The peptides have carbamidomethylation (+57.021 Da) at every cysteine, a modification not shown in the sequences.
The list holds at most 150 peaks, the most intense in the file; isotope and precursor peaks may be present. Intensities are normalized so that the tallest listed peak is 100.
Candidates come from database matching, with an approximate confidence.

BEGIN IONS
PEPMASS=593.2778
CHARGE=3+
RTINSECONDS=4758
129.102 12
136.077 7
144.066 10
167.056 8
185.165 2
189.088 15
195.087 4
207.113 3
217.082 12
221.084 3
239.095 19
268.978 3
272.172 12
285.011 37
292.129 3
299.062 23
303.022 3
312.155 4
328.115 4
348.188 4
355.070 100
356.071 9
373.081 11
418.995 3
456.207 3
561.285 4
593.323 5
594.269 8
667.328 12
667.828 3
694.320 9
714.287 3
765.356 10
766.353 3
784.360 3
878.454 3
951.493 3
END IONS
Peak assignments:
- 348.19: y3 +SNK
- 694.32: y6 +SMQ
- 765.36: y7 +A
- 561.29: y10++ +DKL
- 667.33: y12++ +PD
- 217.08: b2 +DT
- 129.10: y1-H2O
- 312.16: b3-H2O
- 189.09: a2
- 328.12: int. DPD
- 456.21: int. PDDK
- 667.83: y12++ isotope
- 766.35: y7 isotope
Peptide: DTLDPDDKLASMQSNK
Est. probability: 90%
Modifications: none; Formula: C72H120N20O30S; Bonds covered: 6 of 15; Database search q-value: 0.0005; Observed mass: 1776.812 Da; Order not shown by the fragments: D1-T2, L3-D4, P5-D6, D7-L9, S11-Q13, S14-K16

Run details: Species of origin: Caenorhabditis elegans. Digested with trypsin. The instrument in this experiment was Q Exactive HF; ions were fragmented by HCD.